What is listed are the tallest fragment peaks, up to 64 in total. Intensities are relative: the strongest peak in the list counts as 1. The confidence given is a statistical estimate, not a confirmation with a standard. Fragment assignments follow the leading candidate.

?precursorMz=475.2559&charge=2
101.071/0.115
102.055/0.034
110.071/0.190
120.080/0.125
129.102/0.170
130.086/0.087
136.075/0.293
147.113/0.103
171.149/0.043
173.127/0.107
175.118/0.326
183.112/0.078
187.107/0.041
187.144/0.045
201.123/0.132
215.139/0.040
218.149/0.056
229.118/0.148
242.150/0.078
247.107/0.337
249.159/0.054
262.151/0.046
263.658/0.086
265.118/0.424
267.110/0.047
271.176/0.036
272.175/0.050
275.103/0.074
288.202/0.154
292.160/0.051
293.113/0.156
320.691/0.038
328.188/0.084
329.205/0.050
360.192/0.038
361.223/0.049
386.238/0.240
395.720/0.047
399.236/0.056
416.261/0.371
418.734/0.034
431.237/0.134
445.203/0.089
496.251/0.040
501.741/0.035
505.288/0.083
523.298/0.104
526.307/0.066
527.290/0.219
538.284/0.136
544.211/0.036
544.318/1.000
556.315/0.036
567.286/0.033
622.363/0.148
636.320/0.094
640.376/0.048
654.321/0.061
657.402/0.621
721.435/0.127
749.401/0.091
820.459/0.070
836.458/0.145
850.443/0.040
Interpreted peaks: y1 +R (175.118), y2 +L (288.202), y3 +Q (416.261), y4 +Q (544.318), y5 +I (657.402), y5²⁺ (329.205), y6 +Y (820.459), b2 +EY (293.113), y2-NH3 (271.176), y3-NH3 (399.236), y4-H2O (526.307), y4-NH3 (527.290), y5-NH3 (640.376), y5-NH3²⁺ (320.691), b2-H2O (275.103), a1 (102.055), a2 (265.118), internal-IQ (242.150), Imm-Q (101.071), Imm-Y (136.075)
Best hit: EYIQQLR
ID confidence: very strong, 99%
Other candidates: nothing close
PTMs: none
Theoretical neutral mass: 948.5029 Da
Share of listed intensity explained: 52%
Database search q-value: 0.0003
Measured neutral mass: 948.497 Da
Residues the ladder does not order: none

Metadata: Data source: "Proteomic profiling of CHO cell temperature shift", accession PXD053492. Source organism: Cricetulus griseus. Experimental condition: strain: CHO-K1 (monoclonal antibody producing); material: cells; medium: SFM-II; treatment: temperature shift to 31 °C. Digestion was done with trypsin. Acquisition details: instrument Orbitrap Eclipse, fragmentation HCD.